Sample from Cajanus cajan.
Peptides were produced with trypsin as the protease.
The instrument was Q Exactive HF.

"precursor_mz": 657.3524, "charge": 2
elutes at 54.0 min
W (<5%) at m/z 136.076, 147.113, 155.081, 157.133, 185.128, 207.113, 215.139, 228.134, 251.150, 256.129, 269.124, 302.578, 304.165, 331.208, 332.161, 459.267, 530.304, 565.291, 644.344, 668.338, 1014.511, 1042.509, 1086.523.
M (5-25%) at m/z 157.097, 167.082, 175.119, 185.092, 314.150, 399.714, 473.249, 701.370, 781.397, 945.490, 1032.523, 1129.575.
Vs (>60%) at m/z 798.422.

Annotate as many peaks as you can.
y1 +R 175.119
y3 +GV 331.208
y4 +Q 459.267
y5 +A 530.304
y6 +N 644.344
y7 +G 701.370
y8 +P 798.422
y8(2+) 399.714
y9 +F 945.490
y9(2+) 473.249
y10 +S 1032.523
y11 +P 1129.575
y11(2+) 565.291
b2 +LA 185.128
y8-17 781.397
y10-18 1014.511
a2 157.133
int(PG) 155.081
int(GV) 157.097
int(PS-18) 167.082
int(PS) 185.092
int(APS) 256.129
int(PGN) 269.124
int(PSF-18) 314.150
int(PSF) 332.161

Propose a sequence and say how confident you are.
LAPSFPGNAQGVR [high]

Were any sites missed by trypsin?
None.

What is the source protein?
Elongation factor 1-beta 1 (KK1_043321, A0A151QZB7), residues 65 to 77.

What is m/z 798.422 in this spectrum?
At m/z 798.422: y8, corresponding to the last 8 residues (PGNAQGVR), charge 1+.

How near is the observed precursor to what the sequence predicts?
The computed m/z is 657.3517; the error is therefore +1.1 ppm.